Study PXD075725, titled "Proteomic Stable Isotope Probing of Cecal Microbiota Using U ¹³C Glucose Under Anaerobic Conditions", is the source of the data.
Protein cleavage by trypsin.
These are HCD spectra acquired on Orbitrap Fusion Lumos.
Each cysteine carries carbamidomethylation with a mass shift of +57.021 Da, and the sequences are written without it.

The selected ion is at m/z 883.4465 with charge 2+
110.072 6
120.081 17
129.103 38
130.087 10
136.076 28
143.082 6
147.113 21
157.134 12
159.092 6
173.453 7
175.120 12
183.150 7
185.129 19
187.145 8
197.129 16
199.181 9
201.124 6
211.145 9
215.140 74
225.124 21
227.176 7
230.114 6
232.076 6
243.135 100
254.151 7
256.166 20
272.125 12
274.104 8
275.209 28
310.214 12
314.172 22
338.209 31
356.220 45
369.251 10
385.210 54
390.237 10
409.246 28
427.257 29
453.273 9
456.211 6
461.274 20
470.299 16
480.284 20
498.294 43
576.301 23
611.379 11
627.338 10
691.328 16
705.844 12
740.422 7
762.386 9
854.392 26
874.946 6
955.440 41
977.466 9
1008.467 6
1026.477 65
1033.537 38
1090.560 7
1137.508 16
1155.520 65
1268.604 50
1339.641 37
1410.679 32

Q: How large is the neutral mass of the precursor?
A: 1764.878 Da; that is (m/z − 1.00728) times 2.

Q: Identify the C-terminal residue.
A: Residue: lysine (K).

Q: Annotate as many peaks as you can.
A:
- 129.103: y1-H2O
- 130.087: y1-NH3
- 136.076: imm(Y)
- 143.082: internal-AA
- 147.113: y1
- 157.134: internal-IA-CO
- 185.129: internal-IA
- 199.181: internal-LI-CO
- 215.140: a2
- 225.124: b2-H2O
- 227.176: internal-LI
- 243.135: b2
- 256.166: internal-IAA
- 275.209: y2
- 314.172: internal-ALE
- 338.209: b3-H2O
- 356.220: b3
- 369.251: internal-LIAA
- 385.210: internal-AALE
- 390.237: y3
- 409.246: b4-H2O
- 427.257: b4
- 461.274: y4
- 470.299: a5
- 480.284: b5-H2O
- 498.294: b5
- 576.301: y5
- 611.379: b6
- 691.328: y6
- 705.844: y13^2
- 740.422: b7
- 762.386: y14^2
- 854.392: y7
- 955.440: y8
- 1008.467: y9-H2O
- 1026.477: y9
- 1137.508: y10-H2O
- 1155.520: y10
- 1268.604: y11
- 1339.641: y12
- 1410.679: y13

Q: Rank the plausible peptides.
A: ELIAALEATYDDADKK, 99%

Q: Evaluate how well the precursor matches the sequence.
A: Calc. m/z 883.4464, error +0.2 ppm.

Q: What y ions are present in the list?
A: y1, y2, y3, y4, y5, y6, y7, y8, y9, y10, y11, y12, y13 and y14.